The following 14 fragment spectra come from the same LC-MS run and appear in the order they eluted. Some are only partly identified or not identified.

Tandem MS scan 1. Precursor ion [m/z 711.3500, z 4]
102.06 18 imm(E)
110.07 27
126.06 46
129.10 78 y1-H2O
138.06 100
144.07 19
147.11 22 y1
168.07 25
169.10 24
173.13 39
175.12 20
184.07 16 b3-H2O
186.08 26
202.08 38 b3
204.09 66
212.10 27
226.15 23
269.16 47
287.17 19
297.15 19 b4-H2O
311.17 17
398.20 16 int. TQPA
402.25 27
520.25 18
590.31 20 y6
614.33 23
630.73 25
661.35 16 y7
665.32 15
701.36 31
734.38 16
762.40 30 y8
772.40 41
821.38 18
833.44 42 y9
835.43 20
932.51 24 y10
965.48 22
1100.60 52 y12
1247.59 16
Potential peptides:
1. GGSLESDGC[+57.0215]PKEPAKTQPAVATAATAAEK (90%)
Explained intensity: 33%; Bond coverage: 8 of 28

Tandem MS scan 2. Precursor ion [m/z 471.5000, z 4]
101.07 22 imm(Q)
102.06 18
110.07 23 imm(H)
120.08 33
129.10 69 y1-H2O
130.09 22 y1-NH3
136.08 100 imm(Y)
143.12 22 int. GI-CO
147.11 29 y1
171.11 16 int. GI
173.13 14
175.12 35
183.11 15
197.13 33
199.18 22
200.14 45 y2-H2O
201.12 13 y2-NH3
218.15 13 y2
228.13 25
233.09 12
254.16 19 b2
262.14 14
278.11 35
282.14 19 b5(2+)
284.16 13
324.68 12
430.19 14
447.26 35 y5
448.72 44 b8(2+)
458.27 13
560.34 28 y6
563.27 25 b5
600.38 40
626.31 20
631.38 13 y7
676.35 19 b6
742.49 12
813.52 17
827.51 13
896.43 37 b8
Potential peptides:
1. RPHGDIYGIN[+0.9840]QALGATAK (55%)
2. RPHGDIYGINQ[+0.9840]ALGATAK (40%)
Same sequence; the site is what is uncertain.

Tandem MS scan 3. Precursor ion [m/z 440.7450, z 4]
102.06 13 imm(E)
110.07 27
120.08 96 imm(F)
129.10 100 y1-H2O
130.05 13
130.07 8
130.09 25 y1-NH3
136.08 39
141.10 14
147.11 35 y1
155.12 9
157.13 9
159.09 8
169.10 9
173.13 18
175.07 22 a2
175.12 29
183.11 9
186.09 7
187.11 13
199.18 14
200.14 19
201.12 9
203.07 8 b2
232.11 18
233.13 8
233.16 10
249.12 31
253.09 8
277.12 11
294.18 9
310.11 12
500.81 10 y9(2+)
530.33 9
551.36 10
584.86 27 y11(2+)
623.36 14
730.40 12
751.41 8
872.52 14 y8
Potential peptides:
1. DSIFEPAKGGEKLQIK (90%)
Explained intensity: 46%; Bond coverage: 5 of 15

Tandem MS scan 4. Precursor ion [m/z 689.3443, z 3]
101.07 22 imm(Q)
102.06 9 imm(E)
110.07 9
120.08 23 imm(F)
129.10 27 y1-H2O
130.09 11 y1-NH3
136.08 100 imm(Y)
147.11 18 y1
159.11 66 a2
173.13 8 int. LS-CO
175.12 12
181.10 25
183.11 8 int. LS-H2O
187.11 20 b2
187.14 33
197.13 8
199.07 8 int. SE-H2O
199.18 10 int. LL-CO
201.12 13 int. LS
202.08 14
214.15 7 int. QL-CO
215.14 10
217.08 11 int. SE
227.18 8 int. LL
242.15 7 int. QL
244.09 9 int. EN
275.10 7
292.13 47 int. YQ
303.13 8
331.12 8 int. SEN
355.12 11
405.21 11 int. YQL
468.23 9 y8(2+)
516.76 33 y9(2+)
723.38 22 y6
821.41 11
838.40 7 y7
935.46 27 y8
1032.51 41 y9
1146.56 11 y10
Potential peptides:
1. SVYQLLSENPPDGERFSK (90%)
Explained intensity: 80%; Bond coverage: 7 of 17

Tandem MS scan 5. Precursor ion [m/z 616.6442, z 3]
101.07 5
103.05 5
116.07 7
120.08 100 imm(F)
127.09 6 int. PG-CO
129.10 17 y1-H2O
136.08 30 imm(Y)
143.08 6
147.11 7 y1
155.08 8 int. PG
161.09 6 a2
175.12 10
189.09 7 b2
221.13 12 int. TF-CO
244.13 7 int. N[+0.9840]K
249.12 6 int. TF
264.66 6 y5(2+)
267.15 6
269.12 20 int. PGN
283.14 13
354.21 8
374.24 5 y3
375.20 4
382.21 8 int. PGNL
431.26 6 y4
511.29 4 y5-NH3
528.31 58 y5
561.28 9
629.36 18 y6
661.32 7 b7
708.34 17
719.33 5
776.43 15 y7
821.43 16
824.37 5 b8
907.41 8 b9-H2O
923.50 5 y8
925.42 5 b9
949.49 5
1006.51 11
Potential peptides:
1. STN[+0.9840]KGTAYTFFTPGNLK (99%)
Explained intensity: 75%; Bond coverage: 10 of 16
Likely interfering peptide: AGPGQLFWAER, 2+, precursor 616.31. Ions: 175.12 y1, 283.14 b4, 375.20 y3, 561.28 y4, 708.34 y5, 821.43 y6, 949.49 y7, 1006.51 y8

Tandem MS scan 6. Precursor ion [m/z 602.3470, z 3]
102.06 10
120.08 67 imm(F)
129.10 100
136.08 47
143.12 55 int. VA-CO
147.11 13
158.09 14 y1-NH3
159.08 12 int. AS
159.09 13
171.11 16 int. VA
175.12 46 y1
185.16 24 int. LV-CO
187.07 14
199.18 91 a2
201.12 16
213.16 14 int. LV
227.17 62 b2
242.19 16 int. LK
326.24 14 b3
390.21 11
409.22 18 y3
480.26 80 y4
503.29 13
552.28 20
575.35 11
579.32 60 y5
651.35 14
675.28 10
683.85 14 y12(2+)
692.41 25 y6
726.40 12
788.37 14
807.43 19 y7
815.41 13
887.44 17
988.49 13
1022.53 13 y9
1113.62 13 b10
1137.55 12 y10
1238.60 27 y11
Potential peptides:
1. ILVLKTDSQDLVASFR (99%)
Explained intensity: 66%; Bond coverage: 12 of 15

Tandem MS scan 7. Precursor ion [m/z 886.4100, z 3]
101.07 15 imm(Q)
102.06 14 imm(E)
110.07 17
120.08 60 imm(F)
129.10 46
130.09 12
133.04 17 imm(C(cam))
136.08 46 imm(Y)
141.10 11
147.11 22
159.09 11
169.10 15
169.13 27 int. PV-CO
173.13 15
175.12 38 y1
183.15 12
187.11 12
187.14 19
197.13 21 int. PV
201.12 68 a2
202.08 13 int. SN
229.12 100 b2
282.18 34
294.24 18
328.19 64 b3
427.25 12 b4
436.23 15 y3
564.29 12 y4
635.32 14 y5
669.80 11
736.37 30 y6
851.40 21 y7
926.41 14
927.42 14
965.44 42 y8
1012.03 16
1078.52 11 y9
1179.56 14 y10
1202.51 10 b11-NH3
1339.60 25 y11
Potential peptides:
1. DLVVYEN[+0.9840]SSNPVC[+57.0215]TLNDTAQFNR (60%)
2. DLVVYENSSN[+0.9840]PVC[+57.0215]TLNDTAQFNR (35%)
Same sequence; the site is what is uncertain.

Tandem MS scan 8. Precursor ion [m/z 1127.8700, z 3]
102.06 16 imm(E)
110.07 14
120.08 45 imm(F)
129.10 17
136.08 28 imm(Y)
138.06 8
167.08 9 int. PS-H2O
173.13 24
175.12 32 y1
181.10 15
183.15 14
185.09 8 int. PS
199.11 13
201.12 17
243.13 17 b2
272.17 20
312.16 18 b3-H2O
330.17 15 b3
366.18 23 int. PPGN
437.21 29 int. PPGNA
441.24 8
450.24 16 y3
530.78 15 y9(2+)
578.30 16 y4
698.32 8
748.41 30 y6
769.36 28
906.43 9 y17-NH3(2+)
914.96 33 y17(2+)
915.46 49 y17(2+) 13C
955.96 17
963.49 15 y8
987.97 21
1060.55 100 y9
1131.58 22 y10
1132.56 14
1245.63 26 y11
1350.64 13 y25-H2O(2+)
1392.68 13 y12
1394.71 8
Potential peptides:
1. LESVSFNQTGPYNDPPGNAFNAPSQGLQFQR at M+1 (70%)
2. LESVSFN[+0.9840]QTGPYNDPPGNAFNAPSQGLQFQR (10%)
3. LESVSFNQ[+0.9840]TGPYNDPPGNAFNAPSQGLQFQR (5%)
4. something unlisted (15%)

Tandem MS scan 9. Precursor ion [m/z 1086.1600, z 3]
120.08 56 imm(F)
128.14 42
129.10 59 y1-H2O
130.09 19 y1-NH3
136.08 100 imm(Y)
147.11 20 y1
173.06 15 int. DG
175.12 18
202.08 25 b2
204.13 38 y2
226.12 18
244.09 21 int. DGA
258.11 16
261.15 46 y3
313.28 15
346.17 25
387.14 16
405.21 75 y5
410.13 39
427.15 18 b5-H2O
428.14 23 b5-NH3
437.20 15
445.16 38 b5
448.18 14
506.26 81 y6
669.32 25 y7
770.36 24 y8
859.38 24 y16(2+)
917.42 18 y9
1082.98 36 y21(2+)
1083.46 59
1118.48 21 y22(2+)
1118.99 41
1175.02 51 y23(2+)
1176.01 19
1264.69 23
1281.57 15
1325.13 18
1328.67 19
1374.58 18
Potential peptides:
1. SNDGAYSLVLAGGFADEVDRGDEFTYTGSGGK at M+1 (90%)
Explained intensity: 66%; Bond coverage: 14 of 31

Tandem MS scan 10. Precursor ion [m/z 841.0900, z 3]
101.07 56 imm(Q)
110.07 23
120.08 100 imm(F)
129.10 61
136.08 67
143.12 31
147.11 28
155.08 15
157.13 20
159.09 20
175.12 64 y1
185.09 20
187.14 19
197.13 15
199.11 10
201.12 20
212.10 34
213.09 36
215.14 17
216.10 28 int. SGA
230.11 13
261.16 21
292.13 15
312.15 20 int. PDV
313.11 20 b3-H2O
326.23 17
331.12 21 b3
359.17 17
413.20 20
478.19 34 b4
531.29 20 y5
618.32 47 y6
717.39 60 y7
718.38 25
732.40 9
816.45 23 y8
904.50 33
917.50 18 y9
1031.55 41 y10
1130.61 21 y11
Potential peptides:
1. DSQFLAPDVTSTQVNTVVSGALDR at M+1 (90%)
Explained intensity: 49%; Bond coverage: 10 of 23

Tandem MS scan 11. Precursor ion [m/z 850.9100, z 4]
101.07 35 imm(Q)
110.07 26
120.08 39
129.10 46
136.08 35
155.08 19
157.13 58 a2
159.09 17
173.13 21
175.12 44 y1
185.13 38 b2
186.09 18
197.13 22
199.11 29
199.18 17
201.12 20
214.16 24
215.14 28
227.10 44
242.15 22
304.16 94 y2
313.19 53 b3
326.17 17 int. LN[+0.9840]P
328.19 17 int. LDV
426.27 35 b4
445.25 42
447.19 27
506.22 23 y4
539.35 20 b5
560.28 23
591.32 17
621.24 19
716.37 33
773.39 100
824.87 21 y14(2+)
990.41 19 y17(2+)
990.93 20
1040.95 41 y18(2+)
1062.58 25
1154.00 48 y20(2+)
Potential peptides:
1. ALQLILDVLN[+0.9840]PETSEDENDRVVVTDDSDER (85%)
2. ALQLILDVLNPETSEDENDRVVVTDDSDER at M+1 (5%)
A deamidated peptide is hard to tell from a heavier isotope of the unmodified one.
Explained intensity: 43%; Bond coverage: 11 of 29

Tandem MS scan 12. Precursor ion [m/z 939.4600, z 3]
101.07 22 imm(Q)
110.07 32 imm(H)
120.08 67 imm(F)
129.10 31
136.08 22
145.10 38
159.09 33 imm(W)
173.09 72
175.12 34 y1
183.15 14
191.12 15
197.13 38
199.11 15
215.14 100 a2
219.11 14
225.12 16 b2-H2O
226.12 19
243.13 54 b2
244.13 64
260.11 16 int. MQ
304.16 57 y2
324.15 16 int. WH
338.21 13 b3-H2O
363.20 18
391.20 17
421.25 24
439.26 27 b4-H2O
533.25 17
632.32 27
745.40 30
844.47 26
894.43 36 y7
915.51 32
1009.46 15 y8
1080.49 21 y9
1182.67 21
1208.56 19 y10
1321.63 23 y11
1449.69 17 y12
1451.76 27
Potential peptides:
1. ELLTMQLVDWHQLQADSFIQDER at M+1 (70%)
2. ELLTMQ[+0.9840]LVDWHQLQADSFIQDER (15%)
3. something unlisted (15%)

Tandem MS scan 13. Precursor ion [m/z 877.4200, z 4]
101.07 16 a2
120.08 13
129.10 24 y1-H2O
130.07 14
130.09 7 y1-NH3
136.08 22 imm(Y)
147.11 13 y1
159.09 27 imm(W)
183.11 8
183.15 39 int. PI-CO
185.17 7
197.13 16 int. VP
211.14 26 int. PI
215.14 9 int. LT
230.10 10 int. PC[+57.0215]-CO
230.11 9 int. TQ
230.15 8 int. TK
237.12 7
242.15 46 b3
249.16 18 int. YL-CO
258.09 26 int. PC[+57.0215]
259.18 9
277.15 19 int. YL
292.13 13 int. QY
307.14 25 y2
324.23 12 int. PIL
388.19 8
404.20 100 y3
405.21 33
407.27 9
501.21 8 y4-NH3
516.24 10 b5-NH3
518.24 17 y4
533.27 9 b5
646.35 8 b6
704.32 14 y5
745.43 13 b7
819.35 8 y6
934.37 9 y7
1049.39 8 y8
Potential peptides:
1. GALQYLVPILTQTLTKQDENDDDDDWNPC[+57.0215]K at M+1 (90%)
Explained intensity: 84%; Bond coverage: 12 of 29

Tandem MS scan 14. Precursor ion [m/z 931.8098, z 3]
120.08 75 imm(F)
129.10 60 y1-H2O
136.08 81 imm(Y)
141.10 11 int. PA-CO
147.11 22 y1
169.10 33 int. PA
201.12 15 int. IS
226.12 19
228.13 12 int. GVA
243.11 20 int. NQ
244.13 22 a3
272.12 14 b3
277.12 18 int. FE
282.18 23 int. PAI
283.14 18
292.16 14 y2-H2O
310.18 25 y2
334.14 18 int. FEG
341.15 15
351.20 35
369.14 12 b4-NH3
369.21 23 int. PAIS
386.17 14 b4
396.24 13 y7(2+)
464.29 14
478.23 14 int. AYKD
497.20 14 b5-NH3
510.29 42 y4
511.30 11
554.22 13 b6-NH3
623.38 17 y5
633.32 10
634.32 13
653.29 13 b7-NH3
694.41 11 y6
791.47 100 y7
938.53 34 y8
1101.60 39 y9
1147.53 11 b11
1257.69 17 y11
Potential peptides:
1. N[+0.9840]GVNQGVAYKDIFEGVYFPAISLYK (98%)
Explained intensity: 86%; Bond coverage: 12 of 24

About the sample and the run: The sample was taken from Homo sapiens. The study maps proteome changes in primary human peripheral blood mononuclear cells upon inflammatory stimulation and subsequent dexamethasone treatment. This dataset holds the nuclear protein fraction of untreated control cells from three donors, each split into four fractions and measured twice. Sample details: material: peripheral blood mononuclear cells; treatment: untreated control; extract: nuclear proteins; method: Q Exactive LC-MS/MS. The proteins underwent trypsin digestion. MS2 fragmentation method: HCD.